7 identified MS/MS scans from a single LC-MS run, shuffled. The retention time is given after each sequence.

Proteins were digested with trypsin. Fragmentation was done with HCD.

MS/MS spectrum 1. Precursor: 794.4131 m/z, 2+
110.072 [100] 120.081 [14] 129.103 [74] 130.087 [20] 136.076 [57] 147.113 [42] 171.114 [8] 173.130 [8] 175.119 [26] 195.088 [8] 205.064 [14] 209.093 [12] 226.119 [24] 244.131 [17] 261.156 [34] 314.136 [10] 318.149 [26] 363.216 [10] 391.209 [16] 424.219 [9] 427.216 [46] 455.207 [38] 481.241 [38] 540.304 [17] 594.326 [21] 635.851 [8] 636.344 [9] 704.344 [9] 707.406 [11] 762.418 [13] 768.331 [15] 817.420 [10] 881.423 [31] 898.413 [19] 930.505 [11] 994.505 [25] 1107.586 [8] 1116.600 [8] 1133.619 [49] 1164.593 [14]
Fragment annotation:
* 147.113 = y1
* 261.156 = y2
* 424.219 = y3
* 481.241 = y4
* 594.326 = y5
* 707.406 = y6
* 1133.619 = y10
* 635.851 = y11²⁺
* 205.064 = b2
* 318.149 = b3
* 455.207 = b4
* 768.331 = b7
* 881.423 = b8
* 994.505 = b9
* 1107.586 = b10
* 129.103 = y1-H2O
* 130.087 = y1-NH3
* 244.131 = y2-NH3
* 1116.600 = y10-NH3
* 391.209 = b4-CH4SO
* 817.420 = b8-CH4SO
* 930.505 = b9-CH4SO
* 427.216 = a4
* 762.418 = p-CH4SO²⁺
* 171.114 = internal-GL
* 314.136 = internal-PSE
* 540.304 = internal-PSEII
* 110.072 = imm(H)
* 136.076 = imm(Y)
Likeliest peptide: M[+15.9949]GLHPSEIIIGYNK
Confidence in the match: 99%
Retention time: 36.2 min

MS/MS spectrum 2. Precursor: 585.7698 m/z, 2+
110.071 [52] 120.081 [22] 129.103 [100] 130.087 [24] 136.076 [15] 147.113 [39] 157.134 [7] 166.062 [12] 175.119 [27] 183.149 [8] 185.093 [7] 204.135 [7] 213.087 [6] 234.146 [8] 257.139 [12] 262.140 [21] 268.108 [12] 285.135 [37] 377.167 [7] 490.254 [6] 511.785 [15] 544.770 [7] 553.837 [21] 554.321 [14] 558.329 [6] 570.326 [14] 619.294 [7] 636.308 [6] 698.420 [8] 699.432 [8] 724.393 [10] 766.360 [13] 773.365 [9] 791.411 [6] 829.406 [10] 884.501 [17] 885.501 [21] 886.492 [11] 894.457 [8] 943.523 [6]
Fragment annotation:
* 147.113 = y1
* 262.140 = y2
* 377.167 = y3
* 490.254 = y4
* 619.294 = y5
* 766.360 = y6
* 894.457 = y7
* 129.103 = y1-H2O
* 130.087 = y1-NH3
* 213.087 = b2-CH4SO
* 120.081 = imm(F)
Likeliest peptide: EM[+15.9949]KFELDDK
Confidence in the match: 99%
Retention time: 20.9 min

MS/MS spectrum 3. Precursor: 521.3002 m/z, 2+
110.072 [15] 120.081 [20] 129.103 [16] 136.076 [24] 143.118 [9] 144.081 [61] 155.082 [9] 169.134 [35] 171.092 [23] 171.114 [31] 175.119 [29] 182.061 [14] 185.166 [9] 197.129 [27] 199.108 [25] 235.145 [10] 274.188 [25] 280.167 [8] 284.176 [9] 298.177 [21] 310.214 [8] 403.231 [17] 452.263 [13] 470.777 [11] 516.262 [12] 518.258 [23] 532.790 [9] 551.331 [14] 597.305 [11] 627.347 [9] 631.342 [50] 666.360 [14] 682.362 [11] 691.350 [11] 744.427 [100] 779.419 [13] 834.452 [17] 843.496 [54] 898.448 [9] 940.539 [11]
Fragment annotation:
* 175.119 = y1
* 274.188 = y2
* 403.231 = y3
* 518.258 = y4
* 631.342 = y5
* 744.427 = y6
* 298.177 = b3
* 280.167 = b3-H2O
Likeliest peptide: SIPLLDEVR
Confidence in the match: 99%
Retention time: 38.7 min

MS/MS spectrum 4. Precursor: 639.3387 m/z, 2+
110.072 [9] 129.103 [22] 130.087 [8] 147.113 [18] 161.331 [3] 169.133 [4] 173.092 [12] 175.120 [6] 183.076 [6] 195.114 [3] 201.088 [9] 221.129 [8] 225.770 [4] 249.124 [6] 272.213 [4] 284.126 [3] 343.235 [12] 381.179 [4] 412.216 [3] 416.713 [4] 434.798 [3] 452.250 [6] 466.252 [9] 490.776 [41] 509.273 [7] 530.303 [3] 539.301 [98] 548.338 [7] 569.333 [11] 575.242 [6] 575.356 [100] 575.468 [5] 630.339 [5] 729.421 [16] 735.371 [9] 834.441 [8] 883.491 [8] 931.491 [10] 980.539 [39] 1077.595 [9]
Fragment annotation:
* 147.113 = y1
* 343.235 = y3
* 569.333 = y5
* 883.491 = y8
* 980.539 = y9
* 490.776 = y9²⁺
* 1077.595 = y10
* 539.301 = y10²⁺
* 201.088 = b2
* 129.103 = y1-H2O
* 130.087 = y1-NH3
* 530.303 = y10-H2O²⁺
* 183.076 = b2-H2O
* 173.092 = a2
* 630.339 = p-H2O²⁺
* 195.114 = internal-PP
* 284.126 = internal-PGE
* 381.179 = internal-PPGE
* 452.250 = internal-KPEP
* 509.273 = internal-PPGEK
Likeliest peptide: EAPPGEKPEPVK
Confidence in the match: 99%
Retention time: 14.7 min

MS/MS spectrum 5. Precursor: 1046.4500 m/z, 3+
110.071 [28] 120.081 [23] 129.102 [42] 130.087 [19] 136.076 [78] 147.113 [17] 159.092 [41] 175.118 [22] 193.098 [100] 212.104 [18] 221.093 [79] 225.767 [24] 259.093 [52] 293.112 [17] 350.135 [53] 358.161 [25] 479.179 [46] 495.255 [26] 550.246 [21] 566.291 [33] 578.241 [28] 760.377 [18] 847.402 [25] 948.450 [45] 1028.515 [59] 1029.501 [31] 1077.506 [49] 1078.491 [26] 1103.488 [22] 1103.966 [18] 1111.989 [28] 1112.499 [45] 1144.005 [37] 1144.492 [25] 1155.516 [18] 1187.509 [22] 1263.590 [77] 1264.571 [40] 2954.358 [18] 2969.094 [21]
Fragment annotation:
* 147.113 = y1
* 495.255 = y4
* 566.291 = y5
* 760.377 = y7
* 847.402 = y8
* 948.450 = y9
* 1077.506 = y10
* 1263.590 = y11
* 1144.005 = y19²⁺
* 1187.509 = y20²⁺
* 221.093 = b2
* 350.135 = b3
* 479.179 = b4
* 578.241 = b5
* 129.102 = y1-H2O
* 130.087 = y1-NH3
* 1155.516 = y20-CH4SO²⁺
* 193.098 = a2
* 212.104 = internal-PN
* 259.093 = internal-EE
* 293.112 = internal-YE
* 358.161 = internal-EEV
* 110.071 = imm(H)
* 136.076 = imm(Y)
* 159.092 = imm(W)
Likeliest peptide: GYEEVWSPNM[+15.9949]YNM[+15.9949]QLWETSGHAANYK
Confidence in the match: 99%
Retention time: 48.3 min

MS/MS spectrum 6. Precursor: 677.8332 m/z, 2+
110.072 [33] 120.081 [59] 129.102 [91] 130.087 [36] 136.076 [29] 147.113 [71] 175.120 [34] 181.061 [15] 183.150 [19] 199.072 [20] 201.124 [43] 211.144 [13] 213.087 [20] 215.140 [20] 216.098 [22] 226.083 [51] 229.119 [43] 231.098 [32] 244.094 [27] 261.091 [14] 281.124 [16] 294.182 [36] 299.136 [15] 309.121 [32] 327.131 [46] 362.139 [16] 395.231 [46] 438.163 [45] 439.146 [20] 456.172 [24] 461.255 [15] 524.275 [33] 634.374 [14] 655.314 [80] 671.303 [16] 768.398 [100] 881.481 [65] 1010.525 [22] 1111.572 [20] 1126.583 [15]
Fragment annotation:
* 147.113 = y1
* 294.182 = y2
* 395.231 = y3
* 524.275 = y4
* 655.314 = y5
* 768.398 = y6
* 881.481 = y7
* 1010.525 = y8
* 1111.572 = y9
* 244.094 = b2
* 129.102 = y1-H2O
* 130.087 = y1-NH3
* 226.083 = b2-H2O
* 327.131 = b3-H2O
* 456.172 = b4-H2O
* 216.098 = a2
* 213.087 = internal-TE-H2O
* 231.098 = internal-TE
* 261.091 = internal-ME
* 362.139 = internal-MET
* 120.081 = imm(F)
Likeliest peptide: ENTEIIMETFK
Confidence in the match: 99%
Retention time: 46.0 min

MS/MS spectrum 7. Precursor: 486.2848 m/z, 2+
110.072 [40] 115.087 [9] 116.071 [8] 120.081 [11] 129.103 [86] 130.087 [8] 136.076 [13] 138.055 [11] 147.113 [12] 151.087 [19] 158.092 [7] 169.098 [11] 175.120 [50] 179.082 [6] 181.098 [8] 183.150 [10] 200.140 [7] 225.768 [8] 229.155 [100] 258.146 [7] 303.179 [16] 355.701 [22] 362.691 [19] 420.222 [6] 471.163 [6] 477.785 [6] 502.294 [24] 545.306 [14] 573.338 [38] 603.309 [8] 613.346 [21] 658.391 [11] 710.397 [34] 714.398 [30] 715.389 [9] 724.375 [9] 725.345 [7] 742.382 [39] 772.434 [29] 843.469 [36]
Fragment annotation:
* 175.120 = y1
* 303.179 = y2
* 545.306 = y4
* 658.391 = y5
* 772.434 = y6
* 843.469 = y7
* 200.140 = b2
* 158.092 = y1-NH3
Likeliest peptide: KANILEQR
Confidence in the match: 99%
Retention time: 16.5 min